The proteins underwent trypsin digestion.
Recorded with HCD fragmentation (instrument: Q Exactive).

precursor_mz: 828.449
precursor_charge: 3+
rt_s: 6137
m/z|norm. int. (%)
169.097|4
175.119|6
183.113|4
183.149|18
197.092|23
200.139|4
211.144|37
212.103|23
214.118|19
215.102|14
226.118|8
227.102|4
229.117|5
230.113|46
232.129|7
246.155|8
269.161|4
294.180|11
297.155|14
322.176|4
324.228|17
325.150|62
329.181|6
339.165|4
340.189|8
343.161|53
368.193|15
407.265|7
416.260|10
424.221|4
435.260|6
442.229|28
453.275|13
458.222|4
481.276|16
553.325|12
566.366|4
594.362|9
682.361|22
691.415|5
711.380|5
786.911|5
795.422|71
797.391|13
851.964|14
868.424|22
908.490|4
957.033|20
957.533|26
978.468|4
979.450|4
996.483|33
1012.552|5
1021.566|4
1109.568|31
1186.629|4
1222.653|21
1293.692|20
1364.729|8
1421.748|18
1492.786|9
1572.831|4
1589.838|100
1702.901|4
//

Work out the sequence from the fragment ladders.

Converting the precursor at m/z 828.449 (3+) to neutral mass gives 2482.325 Da.

Start at 19.018 (water plus a proton) and follow the y series from the C-terminus:
y1 175.119: +156.101 = R
y2 246.155: +71.036 = A
y4 416.260: +170.105 = a gap that fits A + V, or G + L/I (order open)
y5 553.325: +137.065 = H
y6 682.361: +129.036 = E
y7 797.391: +115.030 = D
y8 868.424: +71.033 = A
y9 996.483: +128.059 = Q
y10 1109.568: +113.085 = L/I
y11 1222.653: +113.085 = L/I
y12 1293.692: +71.039 = A
y13 1364.729: +71.037 = A
y14 1421.748: +57.019 = G
y15 1492.786: +71.038 = A
y16 1589.838: +97.052 = P
MH+ exceeds the last y ion by 893.49, corresponding to an open gap

b ladder from the N-terminus, baseline proton = 1.007:
b2 215.102: +214.095 = a gap that fits D + V (order open)
b3 343.161: +128.059 = Q
b4 442.229: +99.068 = V

The complement of y 1589.838 lies 452.27 from b 442.229: an open gap

That gives [214.095 Da]QV[452.27 Da]PAGAALLQADEH[170.105 Da]AR; these steps do not settle the rest. Read L as L or I.

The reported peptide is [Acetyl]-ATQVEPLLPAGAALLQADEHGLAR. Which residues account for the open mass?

- [Acetyl]-AT: calculated 214.095, observed 214.095
- EPLL: calculated 452.263, observed 452.27
- GL: calculated 170.106, observed 170.105
Its calculated mass is 2482.318 Da, and the precursor gives 2482.325.

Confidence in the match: 99%
Matched peaks: y16 at 1589.838 | y16++ at 795.422 | b3-H2O at 325.150 | b3 at 343.161 | int. TQ at 230.113 | int. PL at 211.144 | y9 at 996.483 | y10 at 1109.568 | b4 at 442.229 | y19++ isotope at 957.533 | int. TQ-H2O at 212.103 | b2-H2O at 197.092 | y8 at 868.424 | y6 at 682.361 | y11 at 1222.653 | y19++ at 957.033 | y12 at 1293.692 | y14 at 1421.748 | int. PL-CO at 183.149 | int. PLL at 324.228 | int. PAGAAL at 481.276 | int. PAGAA at 368.193 | b2 at 215.102 | int. PAGA at 297.155 | y17++ at 851.964 | y7 at 797.391 | y5 at 553.325 | y4 at 416.260 | y15 at 1492.786 | y2 at 246.155 | y13 at 1364.729 | int. EPL at 340.189 | int. PAG at 226.118 | int. TQV at 329.181 | y1 at 175.119 | y14++ at 711.380 | y20-H2O++ at 1012.552 | int. VE at 229.117 | y16-NH3++ at 786.911 | int. PA at 169.097 | y9-NH3 at 979.450 | int. EPL-H2O at 322.176 | int. EP at 227.102 | int. TQVE at 458.222 | y9-H2O at 978.468 | b4-H2O at 424.221